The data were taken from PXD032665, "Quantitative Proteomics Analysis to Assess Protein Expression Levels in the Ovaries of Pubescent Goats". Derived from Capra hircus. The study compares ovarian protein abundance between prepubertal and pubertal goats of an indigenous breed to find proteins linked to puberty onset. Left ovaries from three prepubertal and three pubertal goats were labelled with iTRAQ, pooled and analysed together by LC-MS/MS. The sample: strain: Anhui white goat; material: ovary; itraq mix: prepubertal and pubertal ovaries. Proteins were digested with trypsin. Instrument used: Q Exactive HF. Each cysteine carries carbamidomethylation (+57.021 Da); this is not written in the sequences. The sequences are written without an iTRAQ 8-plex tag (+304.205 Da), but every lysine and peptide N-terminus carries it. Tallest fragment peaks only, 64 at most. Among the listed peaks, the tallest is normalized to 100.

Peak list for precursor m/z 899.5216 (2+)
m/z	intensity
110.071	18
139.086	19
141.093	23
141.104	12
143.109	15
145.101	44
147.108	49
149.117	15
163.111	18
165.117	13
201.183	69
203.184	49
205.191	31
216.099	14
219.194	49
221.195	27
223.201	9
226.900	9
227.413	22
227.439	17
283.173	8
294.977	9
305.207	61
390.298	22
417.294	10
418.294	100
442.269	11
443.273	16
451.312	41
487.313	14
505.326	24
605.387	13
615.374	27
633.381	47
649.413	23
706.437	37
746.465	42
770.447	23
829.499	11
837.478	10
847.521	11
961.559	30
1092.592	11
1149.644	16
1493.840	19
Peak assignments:
y1: 451.312
y3: 649.413
y4: 706.437
y5: 837.478
b1: 418.294
b2: 505.326
b3: 633.381
b4: 746.465
b5: 847.521
b6: 961.559
b7: 1092.592
b2-H2O: 487.313
b3-H2O: 615.374
b5-H2O: 829.499
a1: 390.298
a3: 605.387
int SQ: 216.099
Assignment: ISQLTNMGPTK - 0.99
PTMs: only the fixed ones
Share of listed intensity explained: 41%
Cleavages seen: 9 of 10
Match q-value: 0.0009
Species: Capra hircus
Precursor neutral mass: 1797.029 Da